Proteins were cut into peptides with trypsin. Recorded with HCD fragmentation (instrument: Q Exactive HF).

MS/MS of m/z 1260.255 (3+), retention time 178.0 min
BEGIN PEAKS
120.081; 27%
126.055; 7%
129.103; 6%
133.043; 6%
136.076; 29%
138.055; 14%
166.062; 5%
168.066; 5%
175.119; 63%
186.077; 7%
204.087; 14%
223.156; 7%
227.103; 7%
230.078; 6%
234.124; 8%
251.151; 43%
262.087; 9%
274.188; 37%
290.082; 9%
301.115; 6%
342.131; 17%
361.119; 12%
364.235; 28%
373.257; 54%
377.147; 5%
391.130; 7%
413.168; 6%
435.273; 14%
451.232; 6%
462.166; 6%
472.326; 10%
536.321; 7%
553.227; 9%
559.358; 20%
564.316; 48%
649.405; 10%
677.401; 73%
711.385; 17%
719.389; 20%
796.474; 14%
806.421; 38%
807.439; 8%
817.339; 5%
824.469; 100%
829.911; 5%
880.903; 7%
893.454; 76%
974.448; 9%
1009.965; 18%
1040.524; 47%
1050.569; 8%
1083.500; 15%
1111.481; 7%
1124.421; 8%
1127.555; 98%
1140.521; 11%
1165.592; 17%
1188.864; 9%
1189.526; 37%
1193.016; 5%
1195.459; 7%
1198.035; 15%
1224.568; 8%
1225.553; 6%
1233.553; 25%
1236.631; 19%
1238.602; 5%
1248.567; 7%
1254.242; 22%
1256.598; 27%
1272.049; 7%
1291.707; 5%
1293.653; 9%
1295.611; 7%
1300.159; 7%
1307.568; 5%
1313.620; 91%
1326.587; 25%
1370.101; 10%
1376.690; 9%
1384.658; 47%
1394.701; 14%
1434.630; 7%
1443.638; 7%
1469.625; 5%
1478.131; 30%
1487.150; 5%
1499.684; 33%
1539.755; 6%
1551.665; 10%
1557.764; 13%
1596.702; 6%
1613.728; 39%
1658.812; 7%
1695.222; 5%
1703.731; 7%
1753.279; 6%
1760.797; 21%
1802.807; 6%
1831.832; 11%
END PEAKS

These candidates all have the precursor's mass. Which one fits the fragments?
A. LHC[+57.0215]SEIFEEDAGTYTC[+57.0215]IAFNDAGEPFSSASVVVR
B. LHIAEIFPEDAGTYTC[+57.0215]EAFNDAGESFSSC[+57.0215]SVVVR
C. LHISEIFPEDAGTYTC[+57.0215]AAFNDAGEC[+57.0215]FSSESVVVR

Candidate B: LHIAEIFPEDAGTYTC[+57.0215]EAFNDAGESFSSC[+57.0215]SVVVR.

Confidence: 99%
Assigned peaks:
Imm-F: 120.081
Imm-C(cam): 133.043
Imm-Y: 136.076
y1: 175.119
a2: 223.156
internal PE: 227.103
internal ND: 230.078
b2: 251.151
internal TC[+57.0215]: 262.087
y2: 274.188
internal C[+57.0215]E: 290.082
internal NDA: 301.115
internal PED: 342.131
internal C[+57.0215]EA: 361.119
b3: 364.235
y3: 373.257
internal FND: 377.147
internal TC[+57.0215]E: 391.130
internal PEDA: 413.168
b4: 435.273
internal HIAE: 451.232
internal TC[+57.0215]EA: 462.166
y4: 472.326
a5: 536.321
y5: 559.358
b5: 564.316
a6: 649.405
b6: 677.401
y6: 719.389
a7: 796.474
y7: 806.421
b7: 824.469
b15^2: 829.911
y16^2: 880.903
y8: 893.454
b17^2: 974.448
b18^2: 1009.965
y9: 1040.524
b9: 1050.569
b19^2: 1083.500
y20^2: 1111.481
y10: 1127.555
b20^2: 1140.521
b10: 1165.592
b21-NH3^2: 1189.526
y21^2: 1193.016
b21^2: 1198.035
b22^2: 1233.553
b11: 1236.631
prec-H2O^3: 1254.242
y11: 1256.598
y23^2: 1272.049
b12: 1293.653
y12-H2O: 1295.611
y24^2: 1307.568
y12: 1313.620
b24^2: 1326.587
b25^2: 1370.101
b13-H2O: 1376.690
y13: 1384.658
b13: 1394.701
b26-H2O^2: 1434.630
b26^2: 1443.638
y27-NH3^2: 1469.625
y27^2: 1478.131
b27^2: 1487.150
y14: 1499.684
b14-H2O: 1539.755
y28^2: 1551.665
b14: 1557.764
y15-NH3: 1596.702
y15: 1613.728
b15: 1658.812
b31-NH3^2: 1695.222
b31^2: 1703.731
b32^2: 1753.279
y16: 1760.797
b33^2: 1802.807
y17: 1831.832